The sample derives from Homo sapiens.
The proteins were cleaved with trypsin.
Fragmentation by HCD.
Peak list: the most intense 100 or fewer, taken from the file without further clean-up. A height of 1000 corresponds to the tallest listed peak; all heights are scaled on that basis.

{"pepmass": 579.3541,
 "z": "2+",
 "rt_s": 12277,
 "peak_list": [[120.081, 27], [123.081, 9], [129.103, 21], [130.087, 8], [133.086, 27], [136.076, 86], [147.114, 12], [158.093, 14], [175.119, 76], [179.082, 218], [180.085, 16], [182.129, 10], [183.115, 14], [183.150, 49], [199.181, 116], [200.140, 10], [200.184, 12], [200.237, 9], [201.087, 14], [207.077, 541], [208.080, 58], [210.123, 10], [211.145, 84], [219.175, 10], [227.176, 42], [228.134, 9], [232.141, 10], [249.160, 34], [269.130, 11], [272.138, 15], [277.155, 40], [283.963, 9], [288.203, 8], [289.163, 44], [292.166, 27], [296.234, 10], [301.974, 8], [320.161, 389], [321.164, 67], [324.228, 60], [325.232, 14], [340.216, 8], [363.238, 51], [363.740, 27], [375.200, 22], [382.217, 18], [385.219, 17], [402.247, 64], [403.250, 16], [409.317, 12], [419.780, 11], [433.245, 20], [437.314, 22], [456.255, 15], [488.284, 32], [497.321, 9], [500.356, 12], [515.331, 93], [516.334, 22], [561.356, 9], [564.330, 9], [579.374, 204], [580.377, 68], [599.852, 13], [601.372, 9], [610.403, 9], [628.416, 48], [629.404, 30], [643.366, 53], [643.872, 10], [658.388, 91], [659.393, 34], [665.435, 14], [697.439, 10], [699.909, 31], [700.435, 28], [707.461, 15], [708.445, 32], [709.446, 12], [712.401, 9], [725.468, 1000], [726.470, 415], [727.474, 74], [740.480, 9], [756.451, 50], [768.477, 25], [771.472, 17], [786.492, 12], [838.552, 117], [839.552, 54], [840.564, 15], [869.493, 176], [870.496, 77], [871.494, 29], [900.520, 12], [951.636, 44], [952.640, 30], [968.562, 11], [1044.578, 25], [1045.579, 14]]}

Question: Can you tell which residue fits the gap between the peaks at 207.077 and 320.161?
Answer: A residue mass of 113.084, that of leucine or isoleucine (L/I), matches the observed gap of 113.084.

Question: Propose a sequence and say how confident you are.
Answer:
1) [+43.0058]-YLLPLILGGR	99%

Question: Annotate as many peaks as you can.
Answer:
- 136.076: imm(Y)
- 158.093: y1-NH3+
- 175.119: y1+
- 179.082: a1+
- 180.085: a1+ iso1
- 183.150: int LP-CO
- 199.181: int LL-CO
- 200.184: int LL-CO iso1
- 207.077: b1+
- 208.080: b1+ iso1
- 211.145: int LP
- 227.176: int LL
- 228.134: int LGG
- 232.141: y2+
- 272.138: y3-NH3+
- 289.163: y3+
- 292.166: a2+
- 320.161: b2+
- 321.164: b2+ iso1
- 324.228: int LLP
- 325.232: int LLP iso1
- 363.238: y7++
- 363.740: y7++ iso1
- 385.219: y4-NH3+
- 402.247: y4+
- 403.250: y4+ iso1
- 419.780: y8++
- 433.245: b3+
- 437.314: int LLPL
- 515.331: y5+
- 516.334: y5+ iso1
- 628.416: y6+
- 708.445: y7-NH3+
- 709.446: y7-NH3+ iso1
- 725.468: y7+
- 726.470: y7+ iso1
- 727.474: y7+ iso2
- 838.552: y8+
- 839.552: y8+ iso1
- 951.636: y9+
- 952.640: y9+ iso1

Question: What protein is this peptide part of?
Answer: Peroxisomal membrane protein PEX14 (PEX14, O75381), residues 130 to 139.

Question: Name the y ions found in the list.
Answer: y1, y2, y3, y4, y5, y6, y7, y8 and y9.